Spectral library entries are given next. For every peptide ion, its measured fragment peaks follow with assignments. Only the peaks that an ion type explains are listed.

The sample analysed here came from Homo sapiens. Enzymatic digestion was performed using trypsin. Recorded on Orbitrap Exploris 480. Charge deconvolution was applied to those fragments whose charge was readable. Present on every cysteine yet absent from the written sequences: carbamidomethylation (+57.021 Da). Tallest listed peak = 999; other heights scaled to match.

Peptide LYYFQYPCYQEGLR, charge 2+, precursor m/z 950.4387
175.120 40 y1
249.161 116 a2
276.135 56 FQ internal
277.156 200 b2
283.145 61 YF-CO internal
311.140 39 YF internal
327.133 26 YY internal
345.226 37 y3
439.199 97 YFQ internal
440.219 137 b3
511.742 28 y8(2+)
587.293 26 b4
602.263 40 YYFQ internal
687.349 30 a5
715.348 53 b5
878.412 42 b6
1022.477 999 y8
1185.541 493 y9
1296.575 63 y10-NH3
1313.601 233 y10
1460.670 206 y11
1623.735 109 y12
Confidence: 0.99

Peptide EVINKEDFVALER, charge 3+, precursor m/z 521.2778
175.120 213 y1
201.124 285 a2
304.163 105 y2
318.183 252 FVA internal
417.248 258 y3
488.285 999 y4
587.356 268 y5
734.427 88 y6
810.403 318 b7-H2O
849.453 125 y7
957.472 203 b8-H2O
975.481 98 b8
978.494 180 y8
1106.590 171 y9
1220.635 162 y10
Confidence: 0.99